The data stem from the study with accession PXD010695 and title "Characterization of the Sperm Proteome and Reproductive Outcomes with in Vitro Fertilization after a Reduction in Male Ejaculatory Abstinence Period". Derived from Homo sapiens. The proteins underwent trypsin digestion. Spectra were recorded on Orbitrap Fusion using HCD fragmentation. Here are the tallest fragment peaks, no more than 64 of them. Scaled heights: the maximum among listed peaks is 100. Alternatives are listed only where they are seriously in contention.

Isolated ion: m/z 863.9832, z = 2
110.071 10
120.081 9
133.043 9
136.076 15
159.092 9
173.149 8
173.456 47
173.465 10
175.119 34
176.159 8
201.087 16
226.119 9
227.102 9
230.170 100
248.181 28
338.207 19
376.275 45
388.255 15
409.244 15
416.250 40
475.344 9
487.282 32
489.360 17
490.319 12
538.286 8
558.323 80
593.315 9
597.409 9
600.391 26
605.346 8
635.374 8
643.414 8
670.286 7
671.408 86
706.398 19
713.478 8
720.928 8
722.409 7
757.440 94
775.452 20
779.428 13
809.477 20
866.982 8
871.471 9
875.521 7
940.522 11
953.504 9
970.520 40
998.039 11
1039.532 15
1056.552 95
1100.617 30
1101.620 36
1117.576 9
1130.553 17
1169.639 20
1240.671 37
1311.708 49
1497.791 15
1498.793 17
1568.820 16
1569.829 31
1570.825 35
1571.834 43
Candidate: (tmt)-WAALPSDC(cam)PLVLR (0.99)
Mods: a TMT 6/10/11-plex tag on the N-terminus and carbamidomethylation on C8
Chemical formula: C76[13C]4H128N19[15N]O20S
Error: +4.6 ppm
Explained intensity: 52%
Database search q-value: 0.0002
Protein match: Uncharacterized protein C3orf20 (C3orf20, Q8ND61)
Protein's organism: Homo sapiens
Neutral mass: 1725.952 Da
Residues the ladder does not order: P5-D7, P9-L12
Peak annotations: whole tag (230.170) | y9 (1056.552) | y6 (757.440) | b4 (671.408) | b3 (558.323) | y12 (1311.708) | b1 (416.250) | b7 (970.520) | y11 (1240.671) | y1 (175.119) | b2 (487.282) | y10 (1169.639) | b8 (1130.553) | y9-NH3 (1039.532) | a1 (388.255) | y5 (597.409) | C(cam) immonium (133.043) | W immonium (159.092) | a4 (643.414) | int(PSDC(cam)PL) (670.286)